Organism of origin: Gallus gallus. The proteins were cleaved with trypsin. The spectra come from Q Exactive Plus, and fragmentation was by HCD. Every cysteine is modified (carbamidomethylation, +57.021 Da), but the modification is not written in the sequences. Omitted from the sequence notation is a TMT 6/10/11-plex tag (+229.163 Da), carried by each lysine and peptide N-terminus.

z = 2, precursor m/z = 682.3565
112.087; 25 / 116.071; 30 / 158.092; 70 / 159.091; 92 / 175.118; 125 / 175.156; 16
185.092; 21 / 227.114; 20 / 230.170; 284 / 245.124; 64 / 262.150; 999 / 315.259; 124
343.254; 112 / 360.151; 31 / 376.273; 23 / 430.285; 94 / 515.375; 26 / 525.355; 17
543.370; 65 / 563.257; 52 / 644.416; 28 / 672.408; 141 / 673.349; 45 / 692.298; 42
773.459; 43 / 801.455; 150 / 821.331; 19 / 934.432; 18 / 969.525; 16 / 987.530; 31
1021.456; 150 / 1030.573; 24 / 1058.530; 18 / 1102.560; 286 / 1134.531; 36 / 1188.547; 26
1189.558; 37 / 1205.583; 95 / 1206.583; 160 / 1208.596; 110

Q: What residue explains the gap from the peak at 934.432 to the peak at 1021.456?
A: Observed difference: 87.024. Matching residue: serine (S). Residue mass: 87.032.

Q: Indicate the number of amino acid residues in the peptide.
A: It contains 9 residues.

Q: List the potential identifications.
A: ISLEEWDSR (secure, 99%)

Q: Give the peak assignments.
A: 175.118 [y1], 262.150 [y2], 563.257 [y4], 692.298 [y5], 934.432 [y7], 1021.456 [y8], 343.254 [b1], 430.285 [b2], 543.370 [b3], 672.408 [b4], 801.455 [b5], 987.530 [b6], 1102.560 [b7], 158.092 [y1-NH3], 245.124 [y2-NH3], 360.151 [y3-NH3], 525.355 [b3-H2O], 969.525 [b6-H2O], 315.259 [a1], 515.375 [a3], 644.416 [a4], 773.459 [a5], 673.349 [precursor-H2O^2], 112.087 [imm. R-NH3], 159.091 [imm. W], 230.170 [tag ion]